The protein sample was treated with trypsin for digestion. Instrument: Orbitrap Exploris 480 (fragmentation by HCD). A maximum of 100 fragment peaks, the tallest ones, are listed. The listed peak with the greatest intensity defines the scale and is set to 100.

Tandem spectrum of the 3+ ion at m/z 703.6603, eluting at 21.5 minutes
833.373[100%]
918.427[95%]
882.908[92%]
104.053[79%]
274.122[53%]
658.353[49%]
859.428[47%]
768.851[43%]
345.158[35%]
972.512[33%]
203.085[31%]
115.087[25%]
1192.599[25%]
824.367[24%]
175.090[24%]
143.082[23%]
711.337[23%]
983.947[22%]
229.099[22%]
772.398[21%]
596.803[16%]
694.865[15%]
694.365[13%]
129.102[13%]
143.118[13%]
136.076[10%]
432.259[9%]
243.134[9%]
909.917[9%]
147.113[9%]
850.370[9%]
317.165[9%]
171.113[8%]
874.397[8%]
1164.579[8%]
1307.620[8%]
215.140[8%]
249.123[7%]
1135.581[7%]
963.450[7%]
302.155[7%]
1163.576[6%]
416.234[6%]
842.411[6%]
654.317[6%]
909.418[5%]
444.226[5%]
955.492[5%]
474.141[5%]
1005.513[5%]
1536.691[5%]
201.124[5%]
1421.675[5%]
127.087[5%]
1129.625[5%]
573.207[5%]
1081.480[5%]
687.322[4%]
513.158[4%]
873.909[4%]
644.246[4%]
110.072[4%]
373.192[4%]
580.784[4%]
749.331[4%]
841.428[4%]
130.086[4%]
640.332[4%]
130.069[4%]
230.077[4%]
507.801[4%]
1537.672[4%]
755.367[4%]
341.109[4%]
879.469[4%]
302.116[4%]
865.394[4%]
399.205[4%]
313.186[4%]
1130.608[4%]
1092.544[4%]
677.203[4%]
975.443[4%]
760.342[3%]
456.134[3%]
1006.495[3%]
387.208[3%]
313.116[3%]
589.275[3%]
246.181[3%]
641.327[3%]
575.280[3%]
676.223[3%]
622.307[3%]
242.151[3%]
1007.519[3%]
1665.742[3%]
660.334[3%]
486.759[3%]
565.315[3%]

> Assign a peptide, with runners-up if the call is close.
AAMAVEDNDGYLSNPEREK
Chance of being right: 99%
Next best: none

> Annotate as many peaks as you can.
{"104.053": "imm(M)", "115.087": "a2", "129.102": "y1-H2O", "130.069": "y2-NH3^2+", "130.086": "y1-NH3", "136.076": "imm(Y)", "143.082": "b2", "143.118": "int. AV-CO", "147.113": "y1", "171.113": "int. AV", "175.090": "int. AM-CO", "201.124": "int. LS", "203.085": "int. AM", "230.077": "int. DN", "274.122": "b3", "302.155": "int. MAV", "317.165": "a4", "345.158": "b4", "373.192": "int. AMAV", "416.234": "a5", "432.259": "y3", "444.226": "b5", "486.759": "y8^2+", "596.803": "y10^2+", "641.327": "y5-NH3", "654.317": "y11^2+", "658.353": "y5", "711.337": "y12^2+", "755.367": "y6-NH3", "760.342": "y13-NH3^2+", "768.851": "y13^2+", "772.398": "y6", "824.367": "y14-H2O^2+", "833.373": "y14^2+", "859.428": "y7", "873.909": "y15-H2O^2+", "874.397": "y15-NH3^2+", "882.908": "y15^2+", "909.418": "y16-H2O^2+", "909.917": "y16-NH3^2+", "918.427": "y16^2+", "955.492": "y8-NH3", "972.512": "y8", "983.947": "y17^2+", "1135.581": "y9", "1192.599": "y10", "1307.620": "y11", "1421.675": "y12", "1536.691": "y13", "1665.742": "y14"}

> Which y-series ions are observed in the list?
y1, y3, y5, y6, y7, y8, y9, y10, y11, y12, y13, y14, y15, y16 and y17.

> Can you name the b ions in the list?
b2, b3, b4 and b5.